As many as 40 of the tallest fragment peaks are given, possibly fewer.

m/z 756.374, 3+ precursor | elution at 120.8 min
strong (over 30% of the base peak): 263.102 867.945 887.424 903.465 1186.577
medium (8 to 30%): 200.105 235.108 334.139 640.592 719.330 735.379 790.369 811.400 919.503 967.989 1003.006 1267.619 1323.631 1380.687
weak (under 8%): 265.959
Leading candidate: FDAQALLNAHGEIPASAEGEAR
Match probability: 99%
Modifications: none
Molecular formula: C97H151N29O34
Calculated monoisotopic mass: 2266.0978 Da
Share of listed intensity explained: 89%
Cleavages seen: 11 of 21
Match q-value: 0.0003
Neutral mass: 2266.100 Da
Annotation:
887.424: y9
263.102: b2
903.465: y18^2
1186.577: y12
867.945: y17^2
811.400: y16^2
235.108: a2
1003.006: y20^2
719.330: y7
334.139: b3
1267.619: b12
200.105: int AQ
1323.631: y13
790.369: y8
1380.687: b13

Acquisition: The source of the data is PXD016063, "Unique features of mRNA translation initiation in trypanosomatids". Species in the dataset: Leishmania tarentolae and Trypanosoma cruzi strain CL Brener. The peptides result from digestion with trypsin. MS/MS acquired on Q Exactive.